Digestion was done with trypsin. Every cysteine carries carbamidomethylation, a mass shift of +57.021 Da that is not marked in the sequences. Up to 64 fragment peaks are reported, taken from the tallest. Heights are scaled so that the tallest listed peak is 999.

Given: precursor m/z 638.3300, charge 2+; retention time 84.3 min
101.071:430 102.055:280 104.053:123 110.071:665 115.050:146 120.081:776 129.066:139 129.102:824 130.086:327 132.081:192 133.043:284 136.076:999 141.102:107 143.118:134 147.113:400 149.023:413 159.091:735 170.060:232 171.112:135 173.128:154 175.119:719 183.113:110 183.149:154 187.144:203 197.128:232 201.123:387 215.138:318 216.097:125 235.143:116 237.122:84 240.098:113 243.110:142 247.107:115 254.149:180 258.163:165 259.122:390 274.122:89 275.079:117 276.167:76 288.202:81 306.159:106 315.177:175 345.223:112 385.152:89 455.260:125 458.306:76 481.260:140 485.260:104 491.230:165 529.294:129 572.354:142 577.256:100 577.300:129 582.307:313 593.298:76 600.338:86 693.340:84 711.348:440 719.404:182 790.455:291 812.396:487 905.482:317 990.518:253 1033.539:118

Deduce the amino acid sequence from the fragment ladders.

Precursor neutral mass is 1274.645 Da (m/z 638.3300, charge state 2+).

y series, reading in from the C-terminus, initial value water plus a proton (19.018):
y1 175.119: +156.101 = R
y2 288.202: +113.083 = L/I
y3 345.223: +57.021 = G
y4 458.306: +113.083 = L/I
y5 572.354: +114.048 = N
y7 790.455: +218.101 = a gap consistent with A + F
y8 905.482: +115.027 = D
y9 1033.539: +128.057 = Q
Subtract the last y ion from the whole peptide (MH+): 242.11 = a gap consistent with E + L/I, or N + Q

b series, N-terminal end first, starting from the mass of a proton (1.007):
b ion 115.050: +114.043 = perhaps N, or G + G
b ion 243.110: +128.060 = Q

That gives [gap 114.043]QQD[gap 218.101]NLGLR; these steps do not settle the rest. I and L are not distinguished.

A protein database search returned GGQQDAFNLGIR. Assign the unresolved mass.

GG weighs 114.043, for the gap of 114.043.
AF weighs 218.106, for the gap of 218.101.
Its calculated mass is 1274.637 Da, and the precursor gives 1274.645.

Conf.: 90%
Matched peaks:
101.071,immonium Q
115.050,b_2
120.081,immonium F
175.119,y_1
243.110,b_3
288.202,y_2
345.223,y_3
458.306,y_4
572.354,y_5
790.455,y_7
905.482,y_8
1033.539,y_9